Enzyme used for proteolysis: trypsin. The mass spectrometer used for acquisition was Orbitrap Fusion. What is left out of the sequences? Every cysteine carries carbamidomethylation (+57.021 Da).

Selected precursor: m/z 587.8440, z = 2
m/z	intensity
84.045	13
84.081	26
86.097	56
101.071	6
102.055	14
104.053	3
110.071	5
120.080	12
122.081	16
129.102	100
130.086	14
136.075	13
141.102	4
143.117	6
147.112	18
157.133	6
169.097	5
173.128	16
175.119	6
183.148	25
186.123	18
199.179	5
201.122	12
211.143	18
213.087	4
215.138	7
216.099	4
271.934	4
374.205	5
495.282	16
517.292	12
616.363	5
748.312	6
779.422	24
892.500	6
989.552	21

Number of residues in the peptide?
Residues: 11.

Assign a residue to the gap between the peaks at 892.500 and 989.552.
The observed gap, 97.052, agrees with the residue mass of proline (P), 97.053.

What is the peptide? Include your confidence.
GKPLYVGLAEK (0.99)

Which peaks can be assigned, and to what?
129.10 y1-H2O+, 86.10 immonium L/I, 84.08 immonium K-NH3, 779.42 y7+, 989.55 y9+, 186.12 b2+, 147.11 y1+, 495.28 y9++, 130.09 y1-NH3+, 102.06 immonium E, 136.08 immonium Y, 84.05 immonium E-H2O, 517.29 y5+, 892.50 y8+, 374.21 int. PLY, 169.10 b2-NH3+, 616.36 y6+